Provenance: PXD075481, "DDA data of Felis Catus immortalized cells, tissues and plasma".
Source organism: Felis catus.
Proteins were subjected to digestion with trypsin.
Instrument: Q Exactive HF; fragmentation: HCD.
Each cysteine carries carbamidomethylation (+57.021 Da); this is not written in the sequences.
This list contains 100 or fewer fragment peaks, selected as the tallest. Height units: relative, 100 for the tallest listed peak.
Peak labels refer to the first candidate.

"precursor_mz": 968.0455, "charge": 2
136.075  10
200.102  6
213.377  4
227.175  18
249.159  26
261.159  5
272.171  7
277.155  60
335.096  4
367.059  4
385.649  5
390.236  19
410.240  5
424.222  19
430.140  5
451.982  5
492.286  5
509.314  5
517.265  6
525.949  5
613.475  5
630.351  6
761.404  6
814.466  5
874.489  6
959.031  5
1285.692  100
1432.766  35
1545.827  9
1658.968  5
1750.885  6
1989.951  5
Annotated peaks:
272.171,y2
517.265,y5
630.351,y6
761.404,y7
874.489,y8
1285.692,y12
1432.766,y13
1545.827,y14
277.155,b2
390.236,b3
249.159,a2
959.031,precursor-18^2
227.175,internal-LL
261.159,internal-LF
136.075,imm Y
Top hit: YLLLFPNSLLMLSASPR, probability 99%
Elemental formula: C91H147N21O23S
Theoretical neutral mass: 1934.0699 Da
Explained intensity: 77%
Backbone bonds with an ion: 9 of 16
Organism: Felis catus